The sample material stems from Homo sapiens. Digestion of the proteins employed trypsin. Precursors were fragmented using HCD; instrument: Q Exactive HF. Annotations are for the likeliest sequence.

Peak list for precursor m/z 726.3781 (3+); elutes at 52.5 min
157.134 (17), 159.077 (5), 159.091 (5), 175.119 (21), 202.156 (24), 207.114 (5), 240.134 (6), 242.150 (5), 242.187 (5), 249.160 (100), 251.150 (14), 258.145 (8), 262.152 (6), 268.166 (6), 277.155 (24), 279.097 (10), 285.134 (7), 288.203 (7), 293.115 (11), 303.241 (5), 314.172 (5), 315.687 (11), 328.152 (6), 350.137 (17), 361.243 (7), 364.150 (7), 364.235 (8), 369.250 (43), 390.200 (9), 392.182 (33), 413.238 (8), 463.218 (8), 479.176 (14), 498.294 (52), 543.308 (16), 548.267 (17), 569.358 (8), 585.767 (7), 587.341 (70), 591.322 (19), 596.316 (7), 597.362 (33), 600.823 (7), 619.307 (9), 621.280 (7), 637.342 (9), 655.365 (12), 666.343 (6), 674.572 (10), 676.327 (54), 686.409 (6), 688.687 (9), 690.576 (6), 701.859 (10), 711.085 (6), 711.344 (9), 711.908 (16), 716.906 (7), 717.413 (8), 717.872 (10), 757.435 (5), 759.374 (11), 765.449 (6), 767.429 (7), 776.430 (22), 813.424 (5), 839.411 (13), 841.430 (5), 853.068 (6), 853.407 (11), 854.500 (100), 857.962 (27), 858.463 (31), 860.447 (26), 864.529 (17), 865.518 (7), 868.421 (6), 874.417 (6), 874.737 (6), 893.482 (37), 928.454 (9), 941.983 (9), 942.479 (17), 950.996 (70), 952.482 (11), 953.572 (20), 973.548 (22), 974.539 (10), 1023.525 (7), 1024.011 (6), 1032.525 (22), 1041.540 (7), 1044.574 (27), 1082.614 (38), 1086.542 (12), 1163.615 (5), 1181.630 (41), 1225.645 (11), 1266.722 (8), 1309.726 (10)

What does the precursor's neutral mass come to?
2176.112 Da, where the mass equals 3 times (m/z − 1.00728).

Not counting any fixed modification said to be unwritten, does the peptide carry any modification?
Modified: yes (propionylation on K12).

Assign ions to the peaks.
| m/z | ion |
|---|---|
| 390.200 | y3 |
| 548.267 | y5 |
| 619.307 | y6 |
| 676.327 | y7 |
| 860.447 | y8 |
| 1044.574 | y10 |
| 1181.630 | y11 |
| 591.322 | y11^2+ |
| 1309.726 | y12 |
| 655.365 | y12^2+ |
| 711.908 | y13^2+ |
| 776.430 | y14^2+ |
| 857.962 | y15^2+ |
| 893.482 | y16^2+ |
| 950.996 | y17^2+ |
| 1032.525 | y18^2+ |
| 688.687 | y18^3+ |
| 277.155 | b2 |
| 392.182 | b3 |
| 463.218 | b4 |
| 258.145 | y2-18 |
| 1163.615 | y11-18 |
| 767.429 | y14-18^2+ |
| 941.983 | y17-18^2+ |
| 1023.525 | y18-18^2+ |
| 1024.011 | y18-17^2+ |
| 249.160 | a2 |
| 159.077 | GT internal |
| 242.150 | K(prop)G internal |
| 242.187 | LK internal |
| 279.097 | YD internal |
| 293.115 | YE internal |
| 350.137 | YDA internal |
| 364.150 | AYE internal |
| 369.250 | ALK(prop) internal |
| 479.176 | DAYE internal |
| 858.463 | y15^2+ iso1 |
| 942.479 | y17-18^2+ iso1 |

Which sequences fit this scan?
LYDAYELKHALK(prop)GAGTNEK
Confidence in the match: 0.90